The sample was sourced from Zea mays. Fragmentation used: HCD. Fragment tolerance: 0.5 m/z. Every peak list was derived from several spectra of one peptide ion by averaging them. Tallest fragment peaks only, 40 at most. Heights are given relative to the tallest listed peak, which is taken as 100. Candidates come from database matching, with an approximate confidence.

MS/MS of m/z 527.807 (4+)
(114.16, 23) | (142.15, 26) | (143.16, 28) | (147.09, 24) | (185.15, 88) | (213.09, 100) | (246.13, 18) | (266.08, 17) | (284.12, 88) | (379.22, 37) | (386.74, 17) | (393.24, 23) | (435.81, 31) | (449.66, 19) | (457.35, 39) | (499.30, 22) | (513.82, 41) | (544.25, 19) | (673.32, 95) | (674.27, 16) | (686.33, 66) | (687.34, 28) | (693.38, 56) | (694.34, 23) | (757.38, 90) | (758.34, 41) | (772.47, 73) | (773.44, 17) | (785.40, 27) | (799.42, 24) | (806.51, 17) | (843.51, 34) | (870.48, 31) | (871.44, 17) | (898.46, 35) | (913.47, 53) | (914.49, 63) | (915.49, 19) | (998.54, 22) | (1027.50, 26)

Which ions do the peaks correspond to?
147.09: y1 +K, 284.12: y2 +H, 757.38: y7, 870.48: y8 +I, 435.81: y8 2+, 785.40: y14 2+, 213.09: b2 +VL, 898.46: b8, 449.66: b8 2+, 499.30: b9 2+ +V, 913.47: b17 2+, 266.08: y2-H2O, 185.15: a2, 379.22: y3-H2O or y7 2+, 758.34: y7 isotope, 871.44: y8 isotope

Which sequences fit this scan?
{"VLGLRPFDVQLIGGM(ox)VLHK": "99%"}

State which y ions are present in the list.
y1, y2, y7, y8 and y14.

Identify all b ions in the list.
b2, b8, b9 and b17.

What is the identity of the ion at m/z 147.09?
mz=147.09; ion=y1; description=the last residue (K), charge 1+